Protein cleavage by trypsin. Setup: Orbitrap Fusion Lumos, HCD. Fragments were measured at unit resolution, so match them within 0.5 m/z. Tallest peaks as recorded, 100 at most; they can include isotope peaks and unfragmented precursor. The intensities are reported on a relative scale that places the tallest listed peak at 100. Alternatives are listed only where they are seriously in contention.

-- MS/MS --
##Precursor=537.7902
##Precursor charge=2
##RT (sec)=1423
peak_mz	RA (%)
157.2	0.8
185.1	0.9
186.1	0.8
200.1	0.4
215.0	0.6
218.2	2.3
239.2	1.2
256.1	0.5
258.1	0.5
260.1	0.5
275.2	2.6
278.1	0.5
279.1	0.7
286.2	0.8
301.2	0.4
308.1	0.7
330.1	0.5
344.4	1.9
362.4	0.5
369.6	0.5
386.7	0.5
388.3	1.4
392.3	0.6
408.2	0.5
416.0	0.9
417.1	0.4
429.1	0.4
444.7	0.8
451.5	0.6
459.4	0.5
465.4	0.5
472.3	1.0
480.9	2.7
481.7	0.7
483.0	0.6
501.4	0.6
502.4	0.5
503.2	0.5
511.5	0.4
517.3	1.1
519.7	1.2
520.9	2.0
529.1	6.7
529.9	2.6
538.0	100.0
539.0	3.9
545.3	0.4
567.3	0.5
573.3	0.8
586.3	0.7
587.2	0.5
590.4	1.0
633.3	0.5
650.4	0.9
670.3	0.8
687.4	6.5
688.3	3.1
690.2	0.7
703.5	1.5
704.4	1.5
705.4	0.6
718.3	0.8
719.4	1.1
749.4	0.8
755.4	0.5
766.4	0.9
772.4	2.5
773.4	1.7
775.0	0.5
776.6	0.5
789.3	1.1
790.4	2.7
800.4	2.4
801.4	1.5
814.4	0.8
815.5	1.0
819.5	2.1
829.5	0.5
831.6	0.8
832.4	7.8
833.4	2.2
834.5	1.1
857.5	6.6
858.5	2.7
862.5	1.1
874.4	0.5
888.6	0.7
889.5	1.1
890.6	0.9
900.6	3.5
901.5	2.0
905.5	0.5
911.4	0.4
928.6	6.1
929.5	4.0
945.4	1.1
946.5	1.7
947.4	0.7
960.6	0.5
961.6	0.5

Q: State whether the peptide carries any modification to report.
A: Modifications to report: none.

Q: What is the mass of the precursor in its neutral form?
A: 1073.566 Da, calculated as (m/z − 1.00728) × 2.

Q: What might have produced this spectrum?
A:
1. VREGMNIGAK (99%)

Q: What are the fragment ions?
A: 200.1 [y2-H2O] | 218.2 [y2] | 239.2 [b2-NH3] | 256.1 [b2] | 275.2 [y3] | 388.3 [y4] | 529.1 [prec-H2O(2+)] | 545.3 [a5] | 573.3 [b5] | 633.3 [y6] | 670.3 [b6-NH3] | 687.4 [b6] | 688.3 [b6 iso1] | 800.4 [b7] | 819.5 [y8] | 829.5 [a8] | 857.5 [b8] | 858.5 [b8 iso1] | 911.4 [b9-NH3] | 928.6 [b9] | 929.5 [b9 iso1]

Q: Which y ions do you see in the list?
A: y2, y3, y4, y6 and y8.

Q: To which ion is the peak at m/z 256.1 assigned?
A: The peak at m/z 256.1 is b2: the first 2 residues (VR), charge 1+.

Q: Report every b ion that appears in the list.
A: b2, b5, b6, b7, b8 and b9.